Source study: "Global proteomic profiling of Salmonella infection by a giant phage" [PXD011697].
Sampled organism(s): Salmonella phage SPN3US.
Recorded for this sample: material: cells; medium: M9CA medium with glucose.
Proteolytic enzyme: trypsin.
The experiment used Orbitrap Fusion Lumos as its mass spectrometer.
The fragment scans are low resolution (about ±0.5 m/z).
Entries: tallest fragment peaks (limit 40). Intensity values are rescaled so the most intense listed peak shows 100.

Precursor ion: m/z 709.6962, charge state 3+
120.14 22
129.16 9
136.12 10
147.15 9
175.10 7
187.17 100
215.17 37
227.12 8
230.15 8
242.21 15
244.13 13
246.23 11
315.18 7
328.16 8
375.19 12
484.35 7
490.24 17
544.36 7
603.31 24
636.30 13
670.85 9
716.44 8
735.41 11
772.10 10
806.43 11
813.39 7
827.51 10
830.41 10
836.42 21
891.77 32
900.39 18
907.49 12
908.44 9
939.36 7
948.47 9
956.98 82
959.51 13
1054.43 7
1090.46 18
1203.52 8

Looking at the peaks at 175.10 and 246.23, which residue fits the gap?
Peak-to-peak difference 71.13; matches alanine (A), residue mass 71.04.

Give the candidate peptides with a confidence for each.
* TILQETTHLMENLLDEAR	high, 99%

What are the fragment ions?
175.10: y1, 187.17: a2, 215.17: b2, 246.23: y2, 328.16: b3, 375.19: y3, 490.24: y4, 603.31: y5, 670.85: y11(2+), 716.44: y6, 772.10: y13(2+), 813.39: y7-NH3, 827.51: y14-H2O(2+), 830.41: y7, 836.42: y14(2+), 900.39: y15(2+), 907.49: b8-NH3, 908.44: b8-NH3 M+1, 956.98: y16(2+), 959.51: y8, 1090.46: y9, 1203.52: y10

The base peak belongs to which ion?
Peak at m/z 187.17, assigned a2: the first 2 residues (TI), charge 1+, minus CO.

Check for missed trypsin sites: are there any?
It has none.

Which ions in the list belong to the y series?
y1, y2, y3, y4, y5, y6, y7, y8, y9, y10, y11, y13, y14, y15 and y16.